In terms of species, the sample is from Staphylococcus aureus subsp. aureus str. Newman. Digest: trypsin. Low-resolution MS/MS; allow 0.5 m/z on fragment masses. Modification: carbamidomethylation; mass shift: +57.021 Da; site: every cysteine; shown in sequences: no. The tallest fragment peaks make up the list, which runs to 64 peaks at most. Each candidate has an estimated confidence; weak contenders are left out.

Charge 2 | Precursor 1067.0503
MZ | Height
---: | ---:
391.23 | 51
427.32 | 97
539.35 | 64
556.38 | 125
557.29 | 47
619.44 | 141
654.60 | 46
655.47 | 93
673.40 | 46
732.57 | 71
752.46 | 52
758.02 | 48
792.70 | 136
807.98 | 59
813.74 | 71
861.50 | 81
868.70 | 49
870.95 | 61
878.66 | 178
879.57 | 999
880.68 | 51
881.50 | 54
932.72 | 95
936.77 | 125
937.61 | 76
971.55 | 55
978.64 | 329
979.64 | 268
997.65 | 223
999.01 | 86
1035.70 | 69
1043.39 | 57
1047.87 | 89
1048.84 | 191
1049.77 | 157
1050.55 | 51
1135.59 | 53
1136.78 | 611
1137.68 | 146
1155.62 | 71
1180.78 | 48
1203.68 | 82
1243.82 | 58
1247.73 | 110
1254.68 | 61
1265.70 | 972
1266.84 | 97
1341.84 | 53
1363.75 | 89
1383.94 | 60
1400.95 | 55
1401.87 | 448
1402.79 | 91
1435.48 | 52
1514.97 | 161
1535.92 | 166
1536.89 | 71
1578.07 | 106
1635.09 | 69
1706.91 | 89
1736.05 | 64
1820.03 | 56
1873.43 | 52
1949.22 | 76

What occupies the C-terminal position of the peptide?
Arginine (R)

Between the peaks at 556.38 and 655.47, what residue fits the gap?
Spacing 99.09 -> valine (V), residue mass 99.07.

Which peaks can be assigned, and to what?
427.32: y3 +IER[+10.0083]
556.38: y4 +E
655.47: y5 +V
792.70: y6 +H
879.57: y7 +S
978.64: y8 +V
1136.78: y10 +AS
1265.70: y11 +E
1401.87: y12 +K[+8.0142]
1514.97: y13 +L
758.02: y13++
619.44: b5
732.57: b6 +L
868.70: b7 +K[+8.0142]
997.65: b8 +E
1155.62: b10 +AS
1254.68: b11 +V
1341.84: b12 +S
1578.07: b14 +HV
1706.91: b15 +E
1820.03: b16 +I
1949.22: b17 +E
539.35: y4-NH3
861.50: y7-H2O
1247.73: y11-H2O
1383.94: y12-H2O
813.74: y14-H2O++
557.29: y4 iso1
880.68: y7 iso1
1266.84: y11 iso1
1402.79: y12 iso1

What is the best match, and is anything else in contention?
FIDNELK[+8.0142]EASVSHVEIER[+10.0083]
Est. probability: 0.99

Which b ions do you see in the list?
b5, b6, b7, b8, b10, b11, b12, b14, b15, b16 and b17.